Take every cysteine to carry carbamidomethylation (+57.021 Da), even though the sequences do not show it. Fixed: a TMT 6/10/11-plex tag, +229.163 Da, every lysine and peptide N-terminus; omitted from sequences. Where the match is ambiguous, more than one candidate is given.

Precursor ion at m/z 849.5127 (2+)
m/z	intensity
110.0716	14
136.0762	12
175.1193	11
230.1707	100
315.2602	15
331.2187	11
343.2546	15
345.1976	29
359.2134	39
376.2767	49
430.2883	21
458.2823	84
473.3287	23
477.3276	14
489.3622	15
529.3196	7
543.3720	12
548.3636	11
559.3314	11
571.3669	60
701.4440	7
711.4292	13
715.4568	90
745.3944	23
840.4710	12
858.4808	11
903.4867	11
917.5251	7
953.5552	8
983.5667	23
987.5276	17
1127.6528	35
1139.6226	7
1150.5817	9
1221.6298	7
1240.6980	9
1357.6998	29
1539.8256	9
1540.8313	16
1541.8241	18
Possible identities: {"EVIPISDPELK": 0.99}
Precursor error: +5.4 ppm | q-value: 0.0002 | Protein match: Serine/threonine-protein phosphatase 4 regulatory subunit 3A (PPP4R3A, Q6IN85) | Location: 248-258 | Organism: Homo sapiens
Fragment assignments:
  230.1707 whole tag
  331.2187 a1
  359.2134 b1
  376.2767 y1
  430.2883 a2
  458.2823 b2
  489.3622 y2
  543.3720 a3
  571.3669 b3
  715.4568 y4
  917.5251 y6
  983.5667 b7
  1127.6528 y8

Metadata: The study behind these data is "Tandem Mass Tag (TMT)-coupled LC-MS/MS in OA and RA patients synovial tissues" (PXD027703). The sample was taken from Homo sapiens. Experimental condition: run type: fraction series; material: synovial tissue; mixed groups: rheumatoid arthritis pools and osteoarthritis pools; extract: high pH reversed-phase peptide fraction. enzyme=trypsin. Fragmentation was carried out by HCD, with Q Exactive as the instrument.